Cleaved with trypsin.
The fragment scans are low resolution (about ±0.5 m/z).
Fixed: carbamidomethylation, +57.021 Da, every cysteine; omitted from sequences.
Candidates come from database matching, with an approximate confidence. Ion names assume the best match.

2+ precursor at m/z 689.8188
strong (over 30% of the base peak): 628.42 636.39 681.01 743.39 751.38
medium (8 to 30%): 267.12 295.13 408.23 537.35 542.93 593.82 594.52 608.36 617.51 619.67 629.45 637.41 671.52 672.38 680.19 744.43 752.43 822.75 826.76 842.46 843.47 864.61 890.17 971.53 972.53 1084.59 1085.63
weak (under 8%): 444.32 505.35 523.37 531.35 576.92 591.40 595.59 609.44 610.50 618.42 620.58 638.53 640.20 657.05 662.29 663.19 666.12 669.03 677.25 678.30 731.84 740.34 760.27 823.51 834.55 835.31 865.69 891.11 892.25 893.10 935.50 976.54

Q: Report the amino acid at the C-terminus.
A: Arginine, written R.

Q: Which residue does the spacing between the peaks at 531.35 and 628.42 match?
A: The interval measures 97.07 and matches proline (P), residue mass 97.05.

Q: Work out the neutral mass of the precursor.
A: 1377.623 Da, calculated as (m/z − 1.00728) × 2.

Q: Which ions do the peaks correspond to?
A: 444.32 is y4 | 531.35 is y5 +S | 628.42 is y6 +P | 743.39 is y7 +D | 842.46 is y8 +V | 971.53 is y9 +E | 1084.59 is y10 +I | 542.93 is y10++ | 295.13 is b2 +MY | 408.23 is b3 +I | 537.35 is b4 +E | 636.39 is b5 +V | 751.38 is b6 +D | 935.50 is b8 +PS | 267.12 is a2 | 608.36 is a5 | 681.01 is prec-H2O++ | 629.45 is y6 iso1 | 637.41 is b5 iso1 | 744.43 is y7 iso1 | 752.43 is b6 iso1 | 843.47 is y8 iso1 | 972.53 is y9 iso1 | 1085.63 is y10 iso1

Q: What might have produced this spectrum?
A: MYIEVDPSPDGR (almost certain)

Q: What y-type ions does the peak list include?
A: y4, y5, y6, y7, y8, y9 and y10.

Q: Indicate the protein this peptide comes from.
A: Probable glutamyl endopeptidase, chloroplastic (CHLRE_07g313122v5, A0A2K3DII0), residues 377 to 388.

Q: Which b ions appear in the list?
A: b2, b3, b4, b5, b6 and b8.

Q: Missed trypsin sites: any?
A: Missed sites: 0.